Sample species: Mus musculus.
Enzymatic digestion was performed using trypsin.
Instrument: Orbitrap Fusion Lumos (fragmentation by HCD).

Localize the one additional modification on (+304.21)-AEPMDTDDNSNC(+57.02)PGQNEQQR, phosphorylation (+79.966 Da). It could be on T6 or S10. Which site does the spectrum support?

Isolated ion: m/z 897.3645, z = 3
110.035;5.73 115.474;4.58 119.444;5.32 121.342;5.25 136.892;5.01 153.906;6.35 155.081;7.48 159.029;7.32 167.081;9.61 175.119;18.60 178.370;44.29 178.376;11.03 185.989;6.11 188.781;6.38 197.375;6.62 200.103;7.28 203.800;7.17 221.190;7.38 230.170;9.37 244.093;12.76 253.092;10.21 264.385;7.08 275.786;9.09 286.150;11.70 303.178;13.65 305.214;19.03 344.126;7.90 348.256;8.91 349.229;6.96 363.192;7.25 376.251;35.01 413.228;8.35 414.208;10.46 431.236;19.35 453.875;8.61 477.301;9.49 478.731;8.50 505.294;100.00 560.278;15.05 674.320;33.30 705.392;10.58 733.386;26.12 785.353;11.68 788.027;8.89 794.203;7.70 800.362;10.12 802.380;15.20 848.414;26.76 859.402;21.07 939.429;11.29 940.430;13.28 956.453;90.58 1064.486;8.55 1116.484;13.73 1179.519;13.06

The modification is placed on S10, which gives (+304.21)-AEPMDTDDNS(+79.97)NC(+57.02)PGQNEQQR. The fragment evidence, b(7) at 1064.486 and b(8) at 1179.519, agrees with S10 but not with T6.

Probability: 99%
Fragment matches: 155.081: internal PG, 175.119: y(1), 244.093: internal NE, 286.150: y(2)-NH3, 303.178: y(2), 305.214: whole tag, 344.126: internal PMD, 348.256: a(1), 376.251: b(1), 413.228: y(3)-H2O, 414.208: y(3)-NH3, 431.236: y(3), 477.301: a(2), 478.731: y(8)++, 505.294: b(2), 560.278: y(4), 674.320: y(5), 705.392: a(4), 733.386: b(4), 785.353: y(6)-NH3, 802.380: y(6), 848.414: b(5), 859.402: y(7), 939.429: y(8)-NH3, 940.430: y(8)-NH3 isotope, 956.453: y(8), 1064.486: b(7), 1116.484: y(9), 1179.519: b(8)